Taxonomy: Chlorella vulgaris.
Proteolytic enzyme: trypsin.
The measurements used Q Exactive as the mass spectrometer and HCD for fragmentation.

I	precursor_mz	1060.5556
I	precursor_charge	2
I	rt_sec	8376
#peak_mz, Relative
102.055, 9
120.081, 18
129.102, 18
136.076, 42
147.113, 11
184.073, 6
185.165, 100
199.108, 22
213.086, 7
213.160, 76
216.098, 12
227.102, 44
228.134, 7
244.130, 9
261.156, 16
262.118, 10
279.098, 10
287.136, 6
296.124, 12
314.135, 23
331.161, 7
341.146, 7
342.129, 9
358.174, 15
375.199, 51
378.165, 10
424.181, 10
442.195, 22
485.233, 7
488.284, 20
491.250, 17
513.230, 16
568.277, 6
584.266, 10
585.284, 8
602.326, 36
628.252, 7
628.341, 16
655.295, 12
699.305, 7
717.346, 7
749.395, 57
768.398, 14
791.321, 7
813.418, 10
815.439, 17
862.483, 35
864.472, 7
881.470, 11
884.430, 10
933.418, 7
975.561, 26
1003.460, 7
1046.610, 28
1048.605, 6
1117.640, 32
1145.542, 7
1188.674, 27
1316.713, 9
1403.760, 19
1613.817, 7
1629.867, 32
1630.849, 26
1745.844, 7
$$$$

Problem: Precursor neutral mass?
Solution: 2119.097 Da, calculated as (m/z − 1.00728) × 2.

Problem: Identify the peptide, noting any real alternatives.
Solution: LVYDPESQAAALIFNINNK (confident)

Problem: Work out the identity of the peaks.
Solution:
immonium E 102.055
immonium F 120.081
y1-H2O 129.102
immonium Y 136.076
y1 147.113
a2 185.165
int(PE-CO) 199.108
int(DP) 213.086
b2 213.160
int(SQ) 216.098
int(PE) 227.102
int(NI) 228.134
y2-NH3 244.130
y2 261.156
int(FN) 262.118
int(YD) 279.098
int(SQA) 287.136
int(PES-H2O) 296.124
int(PES) 314.135
int(DPE) 342.129
y3-NH3 358.174
y3 375.199
int(VYD) 378.165
int(PESQ) 442.195
y4 488.284
b4 491.250
int(PESQA) 513.230
int(PESQAA) 584.266
y5 602.326
b6 717.346
y6 749.395
y15 2+ 815.439
y7 862.483
y8 975.561
y9 1046.610
y10 1117.640
b11 1145.542
y11 1188.674
y13 1403.760
y15 1629.867

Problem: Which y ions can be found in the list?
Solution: y1, y2, y3, y4, y5, y6, y7, y8, y9, y10, y11, y13 and y15.

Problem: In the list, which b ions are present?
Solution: b2, b4, b6 and b11.

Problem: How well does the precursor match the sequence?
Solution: The error is +0.8 ppm relative to the theoretical m/z of 1060.5548.